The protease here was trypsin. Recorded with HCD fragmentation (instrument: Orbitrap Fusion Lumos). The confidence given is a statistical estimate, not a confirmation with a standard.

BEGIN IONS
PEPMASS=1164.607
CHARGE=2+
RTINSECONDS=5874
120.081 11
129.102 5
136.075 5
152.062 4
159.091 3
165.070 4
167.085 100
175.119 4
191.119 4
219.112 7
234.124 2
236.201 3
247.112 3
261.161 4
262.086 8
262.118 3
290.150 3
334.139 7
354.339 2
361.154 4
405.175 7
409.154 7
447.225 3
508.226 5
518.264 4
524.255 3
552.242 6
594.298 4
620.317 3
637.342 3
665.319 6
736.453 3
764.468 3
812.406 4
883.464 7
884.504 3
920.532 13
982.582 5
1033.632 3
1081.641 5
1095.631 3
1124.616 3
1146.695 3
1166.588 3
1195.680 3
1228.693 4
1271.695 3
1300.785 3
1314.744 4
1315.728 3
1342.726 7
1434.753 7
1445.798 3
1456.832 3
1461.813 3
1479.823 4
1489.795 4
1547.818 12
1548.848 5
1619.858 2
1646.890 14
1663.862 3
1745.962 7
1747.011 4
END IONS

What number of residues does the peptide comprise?
The peptide is 21 residues long.

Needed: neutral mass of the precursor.
2327.199 Da, which is the difference m/z − 1.00728 multiplied by 2.

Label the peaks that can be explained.
120.081 = imm(F), 191.119 = a2, 219.112 = b2, 290.150 = b3, 334.139 = int(FAD), 361.154 = int(VM[Oxidation]N), 405.175 = b4, 409.154 = int(M[Oxidation]NF), 447.225 = int(ADFL), 552.242 = b5, 665.319 = b6, 812.406 = b7, 1166.588 = b11-H2O, 1434.753 = b13, 1445.798 = y13, 1547.818 = b14, 1646.890 = b15, 1663.862 = y15, 1745.962 = b16

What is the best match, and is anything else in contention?
- AFADFLFASTILHLVVM[Oxidation]NFVG, 99%

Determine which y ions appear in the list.
y13 and y15.

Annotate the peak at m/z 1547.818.
m/z 1547.818 = b14; the first 14 residues (AFADFLFASTILHL), charge 1+.

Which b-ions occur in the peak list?
b2, b3, b4, b5, b6, b7, b13, b14, b15 and b16.